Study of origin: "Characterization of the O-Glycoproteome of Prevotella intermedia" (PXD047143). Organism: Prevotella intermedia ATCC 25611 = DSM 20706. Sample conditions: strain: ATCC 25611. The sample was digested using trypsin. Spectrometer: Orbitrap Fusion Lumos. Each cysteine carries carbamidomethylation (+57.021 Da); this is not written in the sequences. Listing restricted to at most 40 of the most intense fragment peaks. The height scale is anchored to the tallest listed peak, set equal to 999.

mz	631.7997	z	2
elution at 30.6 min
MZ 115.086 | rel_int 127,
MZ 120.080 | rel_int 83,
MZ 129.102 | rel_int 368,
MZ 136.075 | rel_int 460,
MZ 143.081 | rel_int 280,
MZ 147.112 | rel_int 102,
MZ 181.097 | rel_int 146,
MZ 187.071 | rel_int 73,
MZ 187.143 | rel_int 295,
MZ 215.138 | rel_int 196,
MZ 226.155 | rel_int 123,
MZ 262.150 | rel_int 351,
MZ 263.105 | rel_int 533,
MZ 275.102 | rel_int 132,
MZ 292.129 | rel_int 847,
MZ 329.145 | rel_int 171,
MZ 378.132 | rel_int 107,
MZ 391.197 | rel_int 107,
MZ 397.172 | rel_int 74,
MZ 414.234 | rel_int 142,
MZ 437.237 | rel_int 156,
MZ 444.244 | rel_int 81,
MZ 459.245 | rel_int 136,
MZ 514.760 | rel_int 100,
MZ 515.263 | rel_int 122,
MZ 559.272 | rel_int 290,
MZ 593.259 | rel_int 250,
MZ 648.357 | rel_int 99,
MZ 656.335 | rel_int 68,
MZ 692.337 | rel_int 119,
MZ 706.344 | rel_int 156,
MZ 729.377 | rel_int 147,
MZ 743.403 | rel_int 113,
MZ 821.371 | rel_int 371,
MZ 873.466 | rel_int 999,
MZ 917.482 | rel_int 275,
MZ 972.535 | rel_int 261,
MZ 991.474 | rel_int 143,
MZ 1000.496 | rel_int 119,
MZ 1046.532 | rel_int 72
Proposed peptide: AAEGIDLSKDPM(ox) (high); or AAEGIDLSKDP(ox)M (very low)
PTMs: oxidation on M12
Theoretical neutral mass: 1261.5860 Da
Error: -0.9 ppm
Cleavages seen: 8 of 11
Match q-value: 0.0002
Protein's organism: Prevotella intermedia
Termini: one end was not made by the enzyme
Peak identities, taking the likeliest candidate: 263.105 y(2)+ +PM(ox); 378.132 y(3)+ +D; 593.259 y(5)+ +SK; 706.344 y(6)+ +L; 821.371 y(7)+ +D; 991.474 y(9)+ +GI; 143.081 b(2)+ +AA; 329.145 b(4)+ +EG; 1000.496 b(10)+; 115.086 a(2)+; 444.244 DLSK internal